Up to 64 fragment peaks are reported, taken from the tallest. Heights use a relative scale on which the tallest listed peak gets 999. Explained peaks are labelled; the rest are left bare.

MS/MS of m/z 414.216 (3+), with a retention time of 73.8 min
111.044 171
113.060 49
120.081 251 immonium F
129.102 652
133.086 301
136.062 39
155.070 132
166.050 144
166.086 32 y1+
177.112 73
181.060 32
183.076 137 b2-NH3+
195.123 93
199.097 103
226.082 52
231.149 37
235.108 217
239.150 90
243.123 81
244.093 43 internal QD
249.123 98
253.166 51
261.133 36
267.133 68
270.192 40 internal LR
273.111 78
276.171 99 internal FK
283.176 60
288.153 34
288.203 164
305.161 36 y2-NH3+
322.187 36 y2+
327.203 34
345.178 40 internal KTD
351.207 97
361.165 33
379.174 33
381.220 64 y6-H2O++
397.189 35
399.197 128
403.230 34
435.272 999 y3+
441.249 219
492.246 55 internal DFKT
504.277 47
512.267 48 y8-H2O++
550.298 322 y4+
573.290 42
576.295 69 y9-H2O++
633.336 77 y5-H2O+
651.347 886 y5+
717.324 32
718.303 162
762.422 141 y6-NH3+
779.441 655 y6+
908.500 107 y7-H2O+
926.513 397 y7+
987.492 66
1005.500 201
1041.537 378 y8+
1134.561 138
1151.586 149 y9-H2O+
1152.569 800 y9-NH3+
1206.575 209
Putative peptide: AQDFKTDLRF, 0.99
PTMs: none
Theoretical neutral mass: 1239.6248 Da
Explained intensity: 57%
Bond coverage: 8 of 9
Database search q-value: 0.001
Order not shown by the fragments: A1-Q2

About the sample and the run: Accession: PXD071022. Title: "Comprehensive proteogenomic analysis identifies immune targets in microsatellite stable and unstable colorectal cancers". Sample origin: Homo sapiens. Experimental condition: material: primary tumor tissue (colon); clinical group: gastrointestinal stromal tumor; extract: HLA class I peptides (W6/32 immunoprecipitation). Prep note: protease digestion skipped. Acquisition instrument: Orbitrap Ascend.